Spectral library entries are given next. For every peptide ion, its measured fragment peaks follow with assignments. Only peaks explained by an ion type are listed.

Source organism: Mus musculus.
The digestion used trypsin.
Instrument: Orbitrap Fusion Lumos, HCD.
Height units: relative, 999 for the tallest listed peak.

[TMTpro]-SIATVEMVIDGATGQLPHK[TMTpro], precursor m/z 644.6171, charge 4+
685.4327:999 [y3]
905.5279:797 [b6]
606.8557:445 [y9++]
677.4164:418 [b4]
451.3206:292 [y1]
659.4061:266 [b4-H2O]
1036.5684:244 [b7]
343.2197:242 [y3++]
664.3694:239 [y10++]
576.3688:204 [b3]
776.4854:202 [b5]
588.3797:174 [y2]
104.0530:160 [imm(M)]
294.6934:134 [y2++]
720.9111:128 [y11++]
542.8262:125 [y7++]
492.3020:106 [y6++]
229.1186:105 [internal-VE]
287.1353:102 [internal-TGQ]
798.5173:73 [y4]
505.3315:71 [b2]
758.4746:56 [b5-H2O]
399.7618:55 [y4++]
1135.6387:50 [b8]
203.1216:48 [internal-MV-CO]
186.0875:48 [internal-GQ]
655.3644:44 [y10-H2O++]
102.0551:43 [imm(E)]
235.1193:43 [internal-PH]
392.2467:42 [b1]
330.1670:41 [internal-TVE]
597.8502:41 [y9-H2O++]
201.1236:37 [internal-TV]
231.1165:36 [internal-MV]
261.0907:35 [internal-EM]
578.3441:35 [y8++]
305.2147:34 [whole tag]
711.9062:34 [y11-H2O++]
345.1409:32 [internal-DGAT]
328.1869:31 [internal-VID]
770.4463:28 [y12++]
360.1593:26 [internal-VEM]
244.0931:25 [internal-DGA]
269.1252:24 [internal-TGQ-H2O]
400.2198:24 [internal-TGQL]
983.5973:24 [y6]
230.1127:21 [internal-GAT]
667.4227:21 [y3-H2O]
233.0959:21 [internal-EM-CO]
459.2271:20 [internal-VEMV]
877.5327:20 [a6]
748.4902:16 [a5]
1008.5746:16 [a7]
299.1718:16 [internal-GQL]
1084.6455:16 [y7]
Estimated probability: 0.99

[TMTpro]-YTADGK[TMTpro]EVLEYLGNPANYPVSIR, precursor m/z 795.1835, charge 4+
857.9791:999 [b10++]
687.3818:915 [b7++]
1016.5537:860 [y9]
736.9157:745 [b8++]
571.3557:536 [y5]
793.4556:511 [b9++]
136.0757:423 [imm(Y)]
848.4613:423 [y7]
1187.6151:371 [y11]
939.5106:362 [b11++]
622.8615:317 [b6++]
919.4976:257 [y8]
755.3934:222 [b4]
1081.5856:167 [b14++]
734.4160:166 [y6]
175.1183:166 [y1]
305.2154:123 [whole tag]
283.1401:117 [internal-NPA]
613.8553:109 [b6-H2O++]
468.2791:99 [b1]
554.3262:93 [y5-NH3]
1130.5955:90 [y10]
169.0968:86 [internal-PA]
727.9086:85 [b8-H2O++]
102.0548:85 [imm(E)]
508.7804:79 [y9++]
999.5240:77 [y9-NH3]
996.0483:75 [b12++]
141.1021:73 [internal-PA-CO]
640.3616:69 [b3]
342.2030:66 [internal-EVL]
Estimated probability: 0.99

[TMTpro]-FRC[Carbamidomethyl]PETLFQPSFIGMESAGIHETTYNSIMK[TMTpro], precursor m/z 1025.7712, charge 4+
742.3887:999 [b9++]
582.3610:646 [y2]
451.3202:491 [y1]
678.3598:366 [b8++]
604.8253:359 [b7++]
110.0713:326 [imm(H)]
896.5200:302 [y5]
1483.7695:272 [b9]
834.9333:271 [b11++ isotope]
782.4774:267 [y4]
834.4319:235 [b11++]
120.0808:226 [imm(F)]
1231.1074:200 [b19++ isotope]
1355.7119:196 [b8]
695.4451:194 [y3]
907.9646:192 [b12++]
993.0172:182 [b14++]
965.0084:180 [b13++ isotope]
899.4611:180 [b12-H2O++ isotope]
548.2827:170 [b6++]
1059.5853:170 [y6]
1261.6792:160 [y8]
267.1089:152 [internal-HE]
1208.6440:144 [b7]
332.1606:141 [internal-PSF]
825.9269:138 [b11-H2O++ isotope]
1160.6331:134 [y7]
964.5073:134 [b13++]
764.3960:127 [y10++]
898.9598:124 [b12-H2O++]
1455.7740:123 [a9]
314.1503:122 [internal-PSF-H2O]
1309.6536:120 [y21++ isotope]
1230.6047:114 [b19++]
825.4280:107 [b11-H2O++]
1123.5592:98 [b16++ isotope]
305.2146:89 [whole tag]
497.7588:89 [b5++]
1390.7238:88 [y9]
1087.5365:81 [y17++ isotope]
1180.6508:78 [a7]
185.0921:77 [internal-PS]
1527.7798:71 [y10]
751.3904:70 [b3-NH3]
167.0816:60 [internal-PS-H2O]
1300.6515:58 [y21-NH3++]
1078.5406:55 [b6-NH3]
1095.5596:54 [b6]
1309.1548:49 [y21++]
1123.0632:49 [b16++]
445.2458:49 [internal-PSFI]
101.0710:47 [imm(Q)]
820.9363:46 [y11++]
276.1345:46 [internal-FQ]
1058.5370:46 [b15++]
984.5079:46 [b14-NH3++]
1158.0695:45 [b17-NH3++]
239.1141:45 [internal-HE-CO]
249.0983:45 [internal-HE-H2O]
1087.0382:44 [y17++]
368.1564:44 [internal-HET]
879.4940:41 [y5-NH3]
755.8862:41 [y10-NH3++]
1372.7098:41 [y9-H2O]
790.9160:39 [b10++]
Estimated probability: 0.99

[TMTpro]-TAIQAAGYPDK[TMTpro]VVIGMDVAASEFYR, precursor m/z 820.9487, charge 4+
136.0759:999 [imm(Y)]
590.3840:923 [b3]
477.2993:907 [b2]
917.5383:815 [b7]
1245.5574:544 [y11]
843.4008:539 [y7]
718.4409:513 [b4]
744.4611:481 [internal-PDK[TMTpro]V]
789.4808:407 [b5]
942.4694:405 [y8]
1359.6426:395 [y12 isotope]
843.5256:347 [internal-PDK[TMTpro]VV]
645.3903:346 [internal-PDK[TMTpro]]
701.3234:269 [y5]
1101.0822:268 [y17++]
772.3641:266 [y6]
1057.4924:256 [y9]
860.5154:250 [b6]
1358.6426:249 [y12]
101.0709:236 [imm(Q)]
1080.5989:215 [b8]
175.1189:203 [y1]
406.2623:189 [b1]
962.5655:187 [b13++ isotope]
305.2154:174 [whole tag]
200.1031:174 [internal-QA]
1052.6082:146 [a8]
912.5314:112 [b12++]
962.0666:105 [b13++]
417.1801:104 [internal-IGMD]
213.0866:103 [internal-PD]
120.0806:100 [imm(F)]
614.2974:86 [y4]
1188.5231:86 [y10]
338.1833:85 [y2]
956.6114:84 [internal-PDK[TMTpro]VVI]
485.2497:82 [y3]
102.0550:76 [imm(E)]
631.4460:74 [internal-K[TMTpro]VV]
214.1550:67 [internal-IQ-CO]
242.1506:66 [internal-IQ]
304.0959:63 [internal-GMD]
143.0813:50 [internal-AA]
104.0527:45 [imm(M)]
Estimated probability: 0.99